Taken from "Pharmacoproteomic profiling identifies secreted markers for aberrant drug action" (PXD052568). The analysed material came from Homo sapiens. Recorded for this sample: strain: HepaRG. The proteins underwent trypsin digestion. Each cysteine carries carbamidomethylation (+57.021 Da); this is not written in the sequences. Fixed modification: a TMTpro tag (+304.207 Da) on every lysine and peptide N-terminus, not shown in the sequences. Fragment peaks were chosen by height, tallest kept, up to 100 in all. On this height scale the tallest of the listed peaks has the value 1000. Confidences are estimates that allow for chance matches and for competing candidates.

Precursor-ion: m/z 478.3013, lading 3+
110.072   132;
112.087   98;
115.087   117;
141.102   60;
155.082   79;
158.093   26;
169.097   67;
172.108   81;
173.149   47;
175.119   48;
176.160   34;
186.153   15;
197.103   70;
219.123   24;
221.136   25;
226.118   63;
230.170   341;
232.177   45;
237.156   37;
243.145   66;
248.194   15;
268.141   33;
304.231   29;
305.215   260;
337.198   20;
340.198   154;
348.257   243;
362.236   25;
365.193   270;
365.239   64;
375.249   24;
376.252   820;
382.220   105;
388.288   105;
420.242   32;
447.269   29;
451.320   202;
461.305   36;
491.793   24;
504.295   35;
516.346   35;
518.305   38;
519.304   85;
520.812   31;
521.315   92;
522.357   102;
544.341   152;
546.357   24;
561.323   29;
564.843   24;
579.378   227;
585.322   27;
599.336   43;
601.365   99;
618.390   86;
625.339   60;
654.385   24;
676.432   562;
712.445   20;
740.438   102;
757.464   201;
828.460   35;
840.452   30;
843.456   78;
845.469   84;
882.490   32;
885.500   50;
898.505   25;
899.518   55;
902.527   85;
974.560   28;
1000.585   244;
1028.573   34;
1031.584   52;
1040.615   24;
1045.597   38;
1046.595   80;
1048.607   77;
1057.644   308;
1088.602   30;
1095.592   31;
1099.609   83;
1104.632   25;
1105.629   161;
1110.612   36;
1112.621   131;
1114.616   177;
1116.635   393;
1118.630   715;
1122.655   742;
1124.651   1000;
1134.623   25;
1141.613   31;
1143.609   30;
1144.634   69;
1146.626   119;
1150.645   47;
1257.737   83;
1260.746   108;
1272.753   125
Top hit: APAGRPGAK, probability 0.99
Modified residues: only the fixed ones | Mass error: +0.9 ppm | Matched intensity: 32% | Backbone bonds with an ion: 7 of 8 | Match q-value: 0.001 | Protein: S-methylmethionine--homocysteine S-methyltransferase BHMT2 (BHMT2, Q9H2M3) | Protein positions: 2-10 | Protein's organism: Homo sapiens | Observed mass: 1431.882 Da | Residues the ladder does not order: P2-A3
Labelled peaks: immonium R-NH3 = 112.087 | int(PAG) = 226.118 | intact tag = 305.215 | a1+ = 348.257 | b1+ = 376.252 | int(PAGR) = 382.220 | b7-H2O++ = 447.269 | y1+ = 451.320 | b8++ = 491.793 | a3+ = 516.346 | y8-NH3++ = 520.812 | y2+ = 522.357 | b3+ = 544.341 | y3+ = 579.378 | b4+ = 601.365 | y4+ = 676.432 | b5-NH3+ = 740.438 | b5+ = 757.464 | y8-NH3+ = 1040.615 | y8+ = 1057.644